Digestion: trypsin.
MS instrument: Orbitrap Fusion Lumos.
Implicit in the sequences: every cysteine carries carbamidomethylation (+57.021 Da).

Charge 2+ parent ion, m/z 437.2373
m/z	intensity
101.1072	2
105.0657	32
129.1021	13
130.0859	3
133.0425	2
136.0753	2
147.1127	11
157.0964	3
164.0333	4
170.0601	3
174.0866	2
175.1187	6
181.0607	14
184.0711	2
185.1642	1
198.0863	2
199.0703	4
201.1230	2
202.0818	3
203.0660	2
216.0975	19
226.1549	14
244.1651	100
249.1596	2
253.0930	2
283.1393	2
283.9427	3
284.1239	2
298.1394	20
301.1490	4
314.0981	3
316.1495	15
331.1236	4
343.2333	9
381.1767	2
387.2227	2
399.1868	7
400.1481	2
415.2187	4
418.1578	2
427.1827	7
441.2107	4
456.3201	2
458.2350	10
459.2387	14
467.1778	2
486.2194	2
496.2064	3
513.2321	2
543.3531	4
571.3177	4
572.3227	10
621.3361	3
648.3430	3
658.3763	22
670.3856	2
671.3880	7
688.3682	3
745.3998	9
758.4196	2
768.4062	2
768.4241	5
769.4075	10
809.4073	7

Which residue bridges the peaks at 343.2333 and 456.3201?
Observed 113.0868, residue mass 113.0841, matched to leucine or isoleucine (L/I).

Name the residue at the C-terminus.
K, lysine.

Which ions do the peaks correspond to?
m/z 147.1127: y(1) +K
m/z 244.1651: y(2) +P
m/z 343.2333: y(3) +V
m/z 456.3201: y(4) +L
m/z 543.3531: y(5) +S
m/z 658.3763: y(6) +D
m/z 216.0975: b(2) +SQ
m/z 331.1236: b(3) +D
m/z 418.1578: b(4) +S
m/z 129.1021: y(1)-H2O
m/z 130.0859: y(1)-NH3
m/z 226.1549: y(2)-H2O
m/z 768.4241: y(7)-H2O
m/z 769.4075: y(7)-NH3
m/z 198.0863: b(2)-H2O
m/z 199.0703: b(2)-NH3
m/z 314.0981: b(3)-NH3
m/z 400.1481: b(4)-H2O
m/z 513.2321: b(5)-H2O
m/z 201.1230: int SL
m/z 203.0660: int DS
m/z 298.1394: int DSL-H2O
m/z 316.1495: int DSL
m/z 415.2187: int DSLV
m/z 101.1072: immonium K

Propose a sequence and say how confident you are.
SQDSLVPK [firm]
Likely co-fragmented peptide: NSVLPGER (2+), giving y(1) 175.1187, b(2) 202.0818, b(3) 301.1490, y(4) 458.2350, y(5) 571.3177, y(6) 670.3856